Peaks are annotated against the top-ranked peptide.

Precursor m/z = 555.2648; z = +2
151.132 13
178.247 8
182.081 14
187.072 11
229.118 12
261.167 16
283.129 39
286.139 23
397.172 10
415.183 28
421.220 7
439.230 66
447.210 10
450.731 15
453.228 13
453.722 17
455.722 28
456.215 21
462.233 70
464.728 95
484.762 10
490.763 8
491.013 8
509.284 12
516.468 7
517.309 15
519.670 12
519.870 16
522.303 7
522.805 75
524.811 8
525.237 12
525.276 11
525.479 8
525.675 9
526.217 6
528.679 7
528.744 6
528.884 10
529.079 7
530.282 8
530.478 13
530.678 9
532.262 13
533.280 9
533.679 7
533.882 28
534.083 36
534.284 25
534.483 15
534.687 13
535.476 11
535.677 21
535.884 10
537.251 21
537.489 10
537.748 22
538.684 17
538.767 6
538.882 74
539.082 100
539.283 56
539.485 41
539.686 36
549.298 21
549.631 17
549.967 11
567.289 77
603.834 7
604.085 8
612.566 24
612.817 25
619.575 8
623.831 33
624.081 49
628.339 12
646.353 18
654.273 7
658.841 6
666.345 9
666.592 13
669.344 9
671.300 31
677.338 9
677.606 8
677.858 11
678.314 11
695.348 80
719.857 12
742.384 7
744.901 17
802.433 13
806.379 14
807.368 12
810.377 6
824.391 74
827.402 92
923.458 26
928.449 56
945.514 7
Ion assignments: 182.08 is y1, 283.13 is y2, 439.23 is y3, 567.29 is y4, 695.35 is y5, 824.39 is y6, 923.46 is y7, 462.23 is y7++, 187.07 is b2, 286.14 is b3, 415.18 is b4, 671.30 is b6, 827.40 is b7, 928.45 is b8, 464.73 is b8++, 421.22 is y3-H2O, 677.34 is y5-H2O, 806.38 is y6-H2O, 807.37 is y6-NH3, 453.23 is y7-H2O++, 453.72 is y7-NH3++, 397.17 is b4-H2O, 526.22 is b5-NH3, 654.27 is b6-NH3, 810.38 is b7-NH3, 455.72 is b8-H2O++, 456.22 is b8-NH3++, 229.12 is internal-EV
Putative peptide: GEVEQQRTY
How sure: 0.99
Chemical formula: C46H72N14O18
Calculated mass: 1108.5149 Da
Bond coverage: 7 of 8
Protein's organism: Homo sapiens
Order taken from the database: G1-E2

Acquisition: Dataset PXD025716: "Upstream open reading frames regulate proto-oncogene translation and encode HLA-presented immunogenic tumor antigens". The biological material was derived from Homo sapiens. Sample conditions: material: CD34-enriched hematopoietic progenitor cells from mobilized blood; clinical group: benign (no hematological malignancy); extract: HLA class I peptides (W6/32 immunoaffinity); method: nano-LC-MS/MS, Orbitrap Fusion Lumos, CID, positive. The workflow contained no protease digestion step. Fragmented using CID.